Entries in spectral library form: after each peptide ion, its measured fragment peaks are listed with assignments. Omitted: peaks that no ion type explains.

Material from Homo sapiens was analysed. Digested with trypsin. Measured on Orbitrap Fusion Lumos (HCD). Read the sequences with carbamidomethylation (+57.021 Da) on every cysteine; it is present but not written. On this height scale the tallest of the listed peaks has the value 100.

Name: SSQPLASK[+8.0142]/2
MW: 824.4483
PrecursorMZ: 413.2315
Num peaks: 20
137.116 14 y(1)-H2O
147.076 23 a(2)
155.127 12 y(1)
157.061 12 b(2)-H2O
175.071 11 b(2)
224.148 5 y(2)-H2O
242.159 23 y(2)
262.170 4 y(5)++
272.161 2 internal-LAS
282.181 20 internal-PLA
285.120 9 b(3)-H2O
313.197 38 y(3)
317.195 16 y(6)-H2O++
369.214 9 internal-PLAS
426.281 13 y(4)
505.324 7 y(5)-H2O
523.334 100 y(5)
633.382 13 y(6)-H2O
634.368 31 y(6)-NH3
738.428 4 y(7)
Confidence: very high

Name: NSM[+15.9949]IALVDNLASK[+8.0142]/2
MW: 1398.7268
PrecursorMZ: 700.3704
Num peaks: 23
137.116 9 y(1)-H2O
155.127 10 y(1)
174.088 5 a(2)
202.083 7 b(2)
242.157 6 y(2)
285.120 5 b(3)-CH4SO
298.211 15 internal-IAL
313.195 10 y(3)
331.108 11 b(3)-H2O
332.093 10 b(3)-NH3
332.164 5 internal-M[+15.9949]IA
349.118 45 b(3)
426.280 6 y(4)
462.206 10 b(4)
469.240 5 b(5)-CH4SO
540.322 11 y(5)
655.349 27 y(6)
691.362 11 precursor-H2O++
754.417 33 y(7)
867.504 58 y(8)
938.542 100 y(9)
1051.627 34 y(10)
1198.661 9 y(11)
Confidence: very high

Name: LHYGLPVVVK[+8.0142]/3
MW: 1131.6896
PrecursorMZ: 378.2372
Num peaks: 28
110.071 29 imm. H
136.075 28 imm. Y
137.116 45 y(1)-H2O
155.127 85 y(1)
169.133 52 internal-PV-CO
171.149 59 internal-VV-CO
197.128 65 internal-PV
199.144 31 internal-VV
221.092 9 internal-YG
223.156 24 a(2)
236.186 7 y(2)-H2O
251.150 100 b(2)
254.195 65 y(2)
273.133 8 internal-HY-CO
275.196 56 y(5)++
296.197 64 internal-PVV
298.210 11 internal-VVV
301.129 12 internal-HY
353.264 56 y(3)
358.149 17 internal-HYG
395.268 18 internal-PVVV
414.214 28 b(3)
443.241 13 a(4)
452.332 52 y(4)
471.236 73 b(4)
549.387 27 y(5)
556.325 38 a(5)
584.320 57 b(5)
Confidence: very high

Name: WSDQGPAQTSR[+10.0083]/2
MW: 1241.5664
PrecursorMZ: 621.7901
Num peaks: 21
159.091 80 imm. W
185.127 16 y(1)
246.125 8 a(2)
274.118 14 b(2)
297.155 8 internal-PAQ
335.184 7 y(6)++
371.136 8 b(3)-H2O
373.208 21 y(3)
389.146 14 b(3)
501.267 20 y(4)
557.200 9 b(5)-NH3
572.300 10 y(5)
652.327 7 y(6)-NH3
669.357 58 y(6)
726.379 100 y(7)
837.410 23 y(8)-NH3
854.438 38 y(8)
952.436 7 y(9)-NH3
969.464 54 y(9)
1038.485 9 y(10)-H2O
1056.498 60 y(10)
Confidence: very high

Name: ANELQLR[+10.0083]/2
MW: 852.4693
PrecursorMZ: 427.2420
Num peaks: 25
158.092 7 a(2)
169.061 32 b(2)-NH3
185.127 42 y(1)
186.087 36 b(2)
214.155 2 internal-LQ-CO
216.098 6 internal-NE-CO
226.082 5 internal-NE-H2O
242.150 9 internal-LQ
244.093 8 internal-NE
297.120 2 b(3)-H2O
298.104 22 b(3)-NH3
298.212 34 y(2)
315.131 12 b(3)
353.183 5 internal-ELQ-H2O
355.234 3 internal-LQL
357.178 2 internal-NEL
371.194 4 internal-ELQ
409.245 19 y(3)-NH3
411.189 2 b(4)-NH3
539.356 92 y(4)
650.387 17 y(5)-H2O
668.399 100 y(5)
764.424 2 y(6)-H2O
765.416 14 y(6)-NH3
782.442 19 y(6)
Confidence: very high